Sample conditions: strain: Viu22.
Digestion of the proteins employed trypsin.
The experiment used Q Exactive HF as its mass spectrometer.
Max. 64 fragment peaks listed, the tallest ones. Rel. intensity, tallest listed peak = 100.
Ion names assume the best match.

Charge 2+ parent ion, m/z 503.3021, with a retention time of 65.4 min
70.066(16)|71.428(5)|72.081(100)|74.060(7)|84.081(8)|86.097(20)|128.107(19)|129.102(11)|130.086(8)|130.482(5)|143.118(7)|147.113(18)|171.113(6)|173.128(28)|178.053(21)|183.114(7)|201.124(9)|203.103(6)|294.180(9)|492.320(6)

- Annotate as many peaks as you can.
  imm. V: 72.081
a2: 173.128
imm. L/I: 86.097
y1: 147.113
y1-H2O: 129.102
y2: 294.180
b2: 201.124
imm. K-NH3: 84.081
y1-NH3: 130.086
int. AV-CO: 143.118
imm. T: 74.060
b2-H2O: 183.114
int. AV: 171.113
y4: 492.320

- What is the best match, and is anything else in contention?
  1. VTEIAVVFK | almost certain

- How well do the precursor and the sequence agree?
  Against the calculated m/z of 503.3026, the error is -1.0 ppm.